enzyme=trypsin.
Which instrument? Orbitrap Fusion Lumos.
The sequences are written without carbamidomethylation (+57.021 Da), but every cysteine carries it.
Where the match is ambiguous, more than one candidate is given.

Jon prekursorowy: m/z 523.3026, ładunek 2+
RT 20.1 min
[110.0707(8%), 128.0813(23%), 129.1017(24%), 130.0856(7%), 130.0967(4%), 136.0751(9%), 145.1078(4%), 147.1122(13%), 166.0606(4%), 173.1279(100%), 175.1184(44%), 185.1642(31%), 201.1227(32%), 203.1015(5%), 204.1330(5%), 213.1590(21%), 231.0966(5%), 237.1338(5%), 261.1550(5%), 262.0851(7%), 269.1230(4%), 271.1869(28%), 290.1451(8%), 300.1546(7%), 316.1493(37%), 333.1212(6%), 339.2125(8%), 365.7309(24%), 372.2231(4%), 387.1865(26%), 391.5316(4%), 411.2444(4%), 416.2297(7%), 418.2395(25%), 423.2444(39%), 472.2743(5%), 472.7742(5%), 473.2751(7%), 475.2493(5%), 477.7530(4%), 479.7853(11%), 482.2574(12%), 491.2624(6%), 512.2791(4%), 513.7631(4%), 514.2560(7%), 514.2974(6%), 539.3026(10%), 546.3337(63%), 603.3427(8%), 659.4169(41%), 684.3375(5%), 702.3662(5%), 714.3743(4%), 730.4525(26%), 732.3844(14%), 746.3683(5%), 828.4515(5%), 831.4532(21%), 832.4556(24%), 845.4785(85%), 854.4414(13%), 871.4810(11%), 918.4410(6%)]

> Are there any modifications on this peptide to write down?
No reportable modification.

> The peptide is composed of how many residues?
Peptide length = 9 residues.

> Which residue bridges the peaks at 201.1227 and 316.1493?
A gap of 115.0266 fits aspartate (D), residue mass 115.0269.

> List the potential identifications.
#1 SLDAIKKDR (almost certain, 99%)

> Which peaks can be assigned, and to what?
175.1184: y1
290.1451: y2
418.2395: y3
546.3337: y4
659.4169: y5
730.4525: y6
365.7309: y6^2+
845.4785: y7
423.2444: y7^2+
479.7853: y8^2+
201.1227: b2
316.1493: b3
387.1865: b4
871.4810: b8
828.4515: y7-NH3
482.2574: b5-H2O
173.1279: a2
514.2974: precursor-H2O^2+
300.1546: internal LDA
372.2231: internal KKD
Probably co-isolated: VLVEKEAQK, 2+, precursor 522.31. Ions: y1 147.1122, b2 213.1590, y4 475.2493, y5 603.3427, y6 732.3844, y7 831.4532